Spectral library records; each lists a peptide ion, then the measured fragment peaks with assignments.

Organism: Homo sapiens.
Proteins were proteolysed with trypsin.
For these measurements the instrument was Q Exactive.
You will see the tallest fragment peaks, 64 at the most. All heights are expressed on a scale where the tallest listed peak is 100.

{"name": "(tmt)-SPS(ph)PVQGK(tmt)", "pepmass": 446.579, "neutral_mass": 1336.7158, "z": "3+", "mz_array": [112.087,122.059,136.075,139.086,141.065,157.125,167.081,169.060,169.133,173.149,174.133,175.118,176.159,184.628,186.152,195.076,217.151,219.138,228.144,230.169,236.139,248.180,261.665,266.148,267.664,272.175,272.667,273.211,276.168,276.670,289.206,290.667,317.201,326.204,335.206,359.027,360.027,361.209,376.274,414.254,433.295,455.280,471.275,483.275,496.278,501.285,524.272,543.345,544.327,561.354,580.327,651.400,660.421,669.410,679.394], "intensity_array": [1.2,1.0,1.1,1.1,2.2,1.5,2.9,2.1,2.6,2.5,5.9,1.0,1.2,2.8,1.7,1.6,2.2,2.3,13.0,18.6,1.5,2.1,2.2,1.9,1.4,8.5,1.1,1.2,3.3,100.0,2.7,7.2,16.1,14.6,1.3,1.1,2.6,2.1,11.7,1.1,23.5,4.1,1.3,16.2,1.3,3.1,1.6,2.0,8.8,15.1,2.5,3.5,1.0,1.1,2.7], "annotation": ["","","","","","","","","","","","","","","","","y2(2+)","","","whole tag","","","","","","","y3-NH3(2+)","","","","a1","","b1","","","","","","y1","b2","y2","","","b3-H3PO4","","","","y3-H2O","y3-NH3","y3","b4-H3PO4","","y4","","b5-H3PO4"]}
Assignment confidence: very strong, 99%

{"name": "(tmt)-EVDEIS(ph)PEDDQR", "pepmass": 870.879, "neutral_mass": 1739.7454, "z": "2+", "mz_array": [110.071,111.044,112.050,112.086,115.086,116.070,136.061,139.086,152.056,153.040,155.081,158.092,167.081,169.097,173.149,175.119,185.091,186.152,199.107,210.123,222.123,224.102,227.102,230.169,250.093,252.133,271.175,280.129,286.151,288.202,296.123,303.176,312.048,330.058,331.218,338.182,359.212,365.237,376.275,393.232,430.287,476.271,477.261,493.297,494.281,514.297,558.768,573.306,591.296,702.346,741.389,767.872,780.879,789.887,793.354,798.891,799.869,821.886,884.457,943.446,944.448,987.472,1070.475,1379.621], "intensity_array": [8.1,9.9,41.4,11.0,8.0,8.8,57.0,8.5,73.9,10.9,7.4,10.6,13.3,7.3,12.6,57.4,7.5,11.5,9.8,16.5,6.5,7.7,9.3,100.0,6.7,61.1,10.1,35.4,6.2,50.5,8.8,48.2,18.9,8.6,6.4,12.5,19.0,57.9,8.9,17.7,6.5,14.1,8.2,6.5,16.7,36.9,7.3,25.3,42.5,18.0,17.3,33.6,18.4,11.1,20.4,12.6,8.2,12.6,11.1,13.6,15.4,6.9,6.2,6.5], "annotation": ["","","","imm R-NH3","","","","","","","","y1-NH3","","","","y1","","","","","","","","whole tag","","","","","y2-NH3","","","y2","","","a1","","b1","","","","a2","","","","","","","b3","","b4","","","","","","","","precursor-H3PO4(2+)","b6-H3PO4","","","","y9-H3PO4",""]}
Assignment confidence: very strong, 99%

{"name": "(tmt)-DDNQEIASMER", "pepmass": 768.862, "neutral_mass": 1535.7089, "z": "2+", "mz_array": [110.071,112.086,115.086,116.070,132.076,154.061,158.092,169.096,175.119,176.159,186.152,188.159,219.079,226.118,230.170,248.180,269.124,272.171,273.212,287.134,296.149,304.161,331.217,345.195,359.212,363.208,372.151,376.275,388.239,416.186,418.175,460.223,490.252,505.318,522.234,545.276,546.277,574.266,591.294,593.271,674.333,702.323,706.352,717.325,717.380,718.328,777.342,803.373,814.340,831.366,835.395,916.453,944.448,1015.487,1032.487,1060.470,1077.496,1084.508,1102.520,1192.522,1307.547,1362.585,1378.579,1381.599], "intensity_array": [7.1,11.6,10.6,20.2,8.7,7.5,16.3,10.3,82.5,13.1,11.2,19.6,7.4,7.3,100.0,72.2,13.7,8.5,19.1,8.9,6.9,7.8,8.4,31.9,12.1,6.8,8.1,17.4,7.5,6.9,8.2,54.6,21.3,15.3,9.0,11.6,13.7,22.0,10.9,14.7,13.1,40.7,25.6,10.0,6.8,14.7,6.9,17.8,8.6,83.8,10.2,7.7,28.6,18.6,6.8,15.3,46.0,15.6,7.8,24.7,7.4,8.3,34.4,13.2], "annotation": ["","imm R-NH3","","","","","y1-NH3","","y1","","","","int(SM)","","whole tag","","","","","y2-NH3","","y2","","b1","","","int(NQE)","","","","y3-NH3","b2","","","y4","","a3","b3","","y5","a4","b4","y6","","","","","a5","b5-NH3","b5","y7","a6","b6","b7","","y9-NH3","y9","b8-H2O","b8","y10","","","",""]}
Assignment confidence: very strong, 99%

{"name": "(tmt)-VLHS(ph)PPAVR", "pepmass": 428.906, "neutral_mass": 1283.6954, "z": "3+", "mz_array": [110.071,112.086,115.086,116.070,139.086,141.102,142.097,143.118,158.092,167.081,169.097,171.112,173.149,175.118,179.092,195.075,207.087,221.642,230.170,251.150,255.144,257.160,264.134,266.149,268.164,268.199,270.167,274.186,276.145,276.196,290.194,301.243,302.161,310.706,320.170,324.704,328.197,328.254,329.237,337.222,345.223,358.732,359.233,373.208,373.231,382.244,389.228,396.245,407.759,414.326,424.265,425.249,442.276,442.322,457.274,479.295,522.303,539.328,579.382,606.333,608.349,636.344,648.401,745.407], "intensity_array": [100.0,2.6,3.8,5.3,4.7,5.1,3.0,3.9,8.3,6.4,13.7,2.9,3.2,33.9,6.1,2.9,3.1,5.9,28.8,6.2,2.0,6.7,2.7,2.2,3.7,2.0,5.3,2.4,9.4,4.9,4.1,22.1,1.9,11.2,4.7,12.6,2.2,4.1,58.7,2.0,9.2,3.1,77.1,8.1,19.2,2.7,2.7,19.4,4.4,8.8,2.3,8.8,57.9,54.2,8.2,2.4,2.9,23.2,2.3,3.5,9.0,10.2,4.7,6.7], "annotation": ["imm H","imm R-NH3","","","","int(PA-CO)","","int(AV-CO)","y1-NH3","","int(PA)","int(AV)","","y1","","","","y4(2+)","whole tag","int(LH)","","y2-NH3","","int(PPA)","int(PAV)","","y5(2+)","y2","","","b3(2+)","a1","","","","b4-H3PO4(2+)","y3-NH3","","b1","","y3","","","y7-H3PO4(2+)","b5-H3PO4(2+)","","","precursor-H3PO4(3+)","","a2","y4-H2O","y4-NH3","y4","b2","b7-H3PO4(2+)","","y5-NH3","y5","b3","","y6-H3PO4","","b4-H3PO4","y7-H3PO4"]}
Assignment confidence: very strong, 99%